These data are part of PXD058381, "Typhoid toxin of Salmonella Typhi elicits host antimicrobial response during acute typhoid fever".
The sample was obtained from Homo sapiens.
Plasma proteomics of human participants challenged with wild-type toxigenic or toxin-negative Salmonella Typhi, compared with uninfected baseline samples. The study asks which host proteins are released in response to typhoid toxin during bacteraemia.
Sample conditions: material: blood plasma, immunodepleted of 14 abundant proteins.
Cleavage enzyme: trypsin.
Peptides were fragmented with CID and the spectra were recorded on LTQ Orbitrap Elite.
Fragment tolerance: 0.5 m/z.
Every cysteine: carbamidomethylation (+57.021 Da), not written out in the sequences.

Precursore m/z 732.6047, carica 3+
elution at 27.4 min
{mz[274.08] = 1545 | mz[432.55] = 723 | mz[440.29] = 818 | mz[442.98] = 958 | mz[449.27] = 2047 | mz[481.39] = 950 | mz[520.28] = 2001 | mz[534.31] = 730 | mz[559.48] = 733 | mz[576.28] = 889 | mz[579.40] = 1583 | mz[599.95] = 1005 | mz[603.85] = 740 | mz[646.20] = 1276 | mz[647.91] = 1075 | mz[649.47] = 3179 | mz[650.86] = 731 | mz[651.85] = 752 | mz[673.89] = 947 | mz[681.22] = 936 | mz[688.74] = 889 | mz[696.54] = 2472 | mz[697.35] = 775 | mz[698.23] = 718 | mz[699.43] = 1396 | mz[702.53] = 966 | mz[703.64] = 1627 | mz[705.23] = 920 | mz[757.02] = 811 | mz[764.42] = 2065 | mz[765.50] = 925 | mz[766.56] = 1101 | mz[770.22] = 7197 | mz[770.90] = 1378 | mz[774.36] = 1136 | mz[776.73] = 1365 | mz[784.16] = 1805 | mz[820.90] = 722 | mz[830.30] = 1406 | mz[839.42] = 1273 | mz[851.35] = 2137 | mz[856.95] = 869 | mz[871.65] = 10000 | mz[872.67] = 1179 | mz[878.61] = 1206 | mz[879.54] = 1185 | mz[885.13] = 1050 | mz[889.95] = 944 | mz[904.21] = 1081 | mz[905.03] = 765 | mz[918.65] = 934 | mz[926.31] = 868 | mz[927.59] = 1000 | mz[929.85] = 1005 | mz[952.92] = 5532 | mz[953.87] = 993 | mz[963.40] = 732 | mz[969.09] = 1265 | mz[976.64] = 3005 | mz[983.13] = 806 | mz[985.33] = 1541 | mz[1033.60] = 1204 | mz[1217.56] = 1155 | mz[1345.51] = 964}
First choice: LLCN(-17.03)GDNDCGDQSDEANCR, probability 60%; LLCNGDN(-17.03)DCGDQSDEANCR, probability 10%; LLCNGDNDCGDQ(-17.03)SDEANCR, probability 5%
The doubt is over which residue is modified.
Interpreted peaks, assuming the first: 449.27 is y3, 520.28 is y4, 576.28 is y10++, 649.47 is y5, 764.42 is y6, 765.50 is y6 isotope, 770.22 is b7, 770.90 is y13++, 774.36 is b14++, 851.35 is y7, 856.95 is y15++, 976.64 is y17-H2O++, 985.33 is y17++, 1217.56 is b11, 1345.51 is b12